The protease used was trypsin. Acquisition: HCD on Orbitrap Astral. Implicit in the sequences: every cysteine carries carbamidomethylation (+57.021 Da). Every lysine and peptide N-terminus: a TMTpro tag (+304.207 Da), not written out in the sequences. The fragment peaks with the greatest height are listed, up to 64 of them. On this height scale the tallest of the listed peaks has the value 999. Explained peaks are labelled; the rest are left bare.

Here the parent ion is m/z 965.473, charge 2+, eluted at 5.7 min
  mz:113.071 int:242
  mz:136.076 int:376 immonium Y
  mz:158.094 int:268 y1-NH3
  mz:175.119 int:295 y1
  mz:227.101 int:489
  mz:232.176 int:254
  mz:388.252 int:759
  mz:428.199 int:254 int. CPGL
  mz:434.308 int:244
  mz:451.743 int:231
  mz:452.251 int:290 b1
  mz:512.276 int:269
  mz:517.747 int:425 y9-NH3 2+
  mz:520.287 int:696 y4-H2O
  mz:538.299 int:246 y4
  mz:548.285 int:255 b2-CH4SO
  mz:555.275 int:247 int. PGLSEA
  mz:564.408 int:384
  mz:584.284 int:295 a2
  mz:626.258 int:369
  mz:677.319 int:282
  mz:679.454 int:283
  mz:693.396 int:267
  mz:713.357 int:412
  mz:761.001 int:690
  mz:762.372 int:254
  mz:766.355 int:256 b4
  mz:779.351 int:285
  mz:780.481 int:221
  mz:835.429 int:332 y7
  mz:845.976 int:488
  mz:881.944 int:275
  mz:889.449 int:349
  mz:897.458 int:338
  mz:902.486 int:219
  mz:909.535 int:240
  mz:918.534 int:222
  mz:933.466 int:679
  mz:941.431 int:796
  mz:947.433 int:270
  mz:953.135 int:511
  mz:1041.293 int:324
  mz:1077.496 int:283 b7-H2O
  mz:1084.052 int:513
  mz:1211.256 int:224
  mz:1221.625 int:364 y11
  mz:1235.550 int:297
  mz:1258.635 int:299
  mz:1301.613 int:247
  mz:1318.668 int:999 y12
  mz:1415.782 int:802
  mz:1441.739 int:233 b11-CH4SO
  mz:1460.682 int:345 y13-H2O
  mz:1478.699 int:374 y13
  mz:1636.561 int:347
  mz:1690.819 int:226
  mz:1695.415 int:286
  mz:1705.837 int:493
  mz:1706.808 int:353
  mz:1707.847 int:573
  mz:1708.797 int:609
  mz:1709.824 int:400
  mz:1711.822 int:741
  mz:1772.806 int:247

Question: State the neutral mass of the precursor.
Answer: Take the m/z, subtract 1.00728, multiply what remains by 2, and you get 1928.931 Da.

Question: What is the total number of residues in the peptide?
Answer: Peptide length = 14 residues.

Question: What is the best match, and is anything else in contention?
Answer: M[Oxidation]CPGLSEAPELYSR
Match probability: 99%

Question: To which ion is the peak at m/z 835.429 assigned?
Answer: m/z: 835.429 | Ion: y7 | Description: the last 7 residues (APELYSR), charge 1+